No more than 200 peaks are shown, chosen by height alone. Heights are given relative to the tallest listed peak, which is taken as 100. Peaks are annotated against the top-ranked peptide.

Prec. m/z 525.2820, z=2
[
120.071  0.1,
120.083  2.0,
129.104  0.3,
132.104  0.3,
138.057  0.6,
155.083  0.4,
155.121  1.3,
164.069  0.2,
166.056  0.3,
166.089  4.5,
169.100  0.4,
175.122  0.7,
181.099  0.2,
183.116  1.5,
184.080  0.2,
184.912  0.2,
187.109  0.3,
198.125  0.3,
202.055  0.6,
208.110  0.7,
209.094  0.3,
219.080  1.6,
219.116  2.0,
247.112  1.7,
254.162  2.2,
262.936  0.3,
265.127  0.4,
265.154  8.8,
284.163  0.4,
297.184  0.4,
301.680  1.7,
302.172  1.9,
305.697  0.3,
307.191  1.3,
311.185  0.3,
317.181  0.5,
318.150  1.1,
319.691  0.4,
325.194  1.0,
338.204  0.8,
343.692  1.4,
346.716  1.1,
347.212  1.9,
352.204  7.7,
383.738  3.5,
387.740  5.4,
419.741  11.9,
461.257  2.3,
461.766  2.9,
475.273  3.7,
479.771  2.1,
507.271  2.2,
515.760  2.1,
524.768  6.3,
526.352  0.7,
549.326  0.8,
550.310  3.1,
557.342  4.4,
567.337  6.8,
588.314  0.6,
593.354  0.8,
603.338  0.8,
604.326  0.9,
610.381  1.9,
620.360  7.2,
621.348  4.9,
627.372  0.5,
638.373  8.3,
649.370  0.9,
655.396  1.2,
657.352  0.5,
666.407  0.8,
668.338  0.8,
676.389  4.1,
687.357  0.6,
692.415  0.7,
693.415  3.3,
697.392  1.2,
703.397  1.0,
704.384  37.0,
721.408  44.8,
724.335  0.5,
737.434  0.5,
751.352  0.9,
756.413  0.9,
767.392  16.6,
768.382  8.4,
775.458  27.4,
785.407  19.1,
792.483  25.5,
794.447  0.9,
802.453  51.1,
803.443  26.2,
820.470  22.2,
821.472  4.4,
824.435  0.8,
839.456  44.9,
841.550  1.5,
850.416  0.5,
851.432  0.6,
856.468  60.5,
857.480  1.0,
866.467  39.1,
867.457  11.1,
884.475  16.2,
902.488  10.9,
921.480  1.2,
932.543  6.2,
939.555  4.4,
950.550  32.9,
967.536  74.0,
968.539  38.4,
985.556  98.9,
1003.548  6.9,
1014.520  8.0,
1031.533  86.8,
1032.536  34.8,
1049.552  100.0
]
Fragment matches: 166.089 y1 +F, 265.154 y2 +V, 668.338 y6, 824.435 y7 +R, 461.257 y8^2 +P, 567.337 b5, 638.373 b6 +A, 319.691 b6^2, 785.407 b7 +M[Oxidation], 884.475 b8 +V, 208.110 b2-H2O, 209.094 b2-NH3, 549.326 b5-H2O, 550.310 b5-NH3, 620.360 b6-H2O, 621.348 b6-NH3, 721.408 b7-CH4SO, 767.392 b7-H2O, 768.382 b7-NH3, 866.467 b8-H2O, 867.457 b8-NH3, 198.125 a2, 610.381 a6, 1049.552 parent, 120.083 immonium F
Best match: QPRGKAM[Oxidation]VF [0.99]
Precursor mass error: +0.6 ppm | Intensity explained: 28% | Cleavages seen: 7 of 8 | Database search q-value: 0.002 | Observed mass: 1048.549 Da | Residues whose order the peaks leave open: G4-K5

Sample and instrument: Sampled organism(s): Homo sapiens. Recorded for this sample: strain: C1R.B*07:02; material: B-lymphoblastoid cells; genotype: transfected with HLA-B*07:02; treatment: uninfected; extract: HLA class I peptides immunopurified with W6/32 antibody; fraction: pool 5. The peptides were analyzed without enzymatic digestion. Acquisition was done on Q Exactive.